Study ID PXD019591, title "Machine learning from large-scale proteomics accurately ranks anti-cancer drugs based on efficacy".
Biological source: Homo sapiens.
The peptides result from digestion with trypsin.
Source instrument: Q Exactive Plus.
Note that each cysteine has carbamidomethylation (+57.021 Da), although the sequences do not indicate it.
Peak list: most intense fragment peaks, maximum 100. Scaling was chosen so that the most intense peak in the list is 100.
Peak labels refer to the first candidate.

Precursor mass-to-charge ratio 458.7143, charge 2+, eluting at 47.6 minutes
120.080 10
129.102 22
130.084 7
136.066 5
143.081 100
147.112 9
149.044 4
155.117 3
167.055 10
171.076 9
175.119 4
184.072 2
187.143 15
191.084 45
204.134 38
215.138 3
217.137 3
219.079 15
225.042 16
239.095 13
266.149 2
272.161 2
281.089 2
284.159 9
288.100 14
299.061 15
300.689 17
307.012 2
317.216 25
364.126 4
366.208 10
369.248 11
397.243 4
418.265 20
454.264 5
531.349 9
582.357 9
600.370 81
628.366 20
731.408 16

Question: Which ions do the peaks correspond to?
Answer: 147.112 y1 +K | 204.134 y2 +G | 317.216 y3 +L | 418.265 y4 +T | 531.349 y5 +L | 219.079 b2 +SM | 129.102 y1-H2O | 130.084 y1-NH3 | 600.370 y6-H3PO4 | 300.689 y6-H3PO4(2+) | 731.408 y7-H3PO4 | 366.208 y7-H3PO4(2+) | 288.100 b3-H3PO4 | 191.084 a2 | 187.143 internal LT-CO | 215.138 internal LT | 272.161 internal TLG | 281.089 internal S[Phospho]L

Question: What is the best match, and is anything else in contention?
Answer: SMS[Phospho]LTLGK, 0.99

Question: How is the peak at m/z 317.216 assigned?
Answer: The ion observed at m/z 317.216 is y3. It represents the last 3 residues (LGK), charge 1+.

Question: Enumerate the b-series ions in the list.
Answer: b2.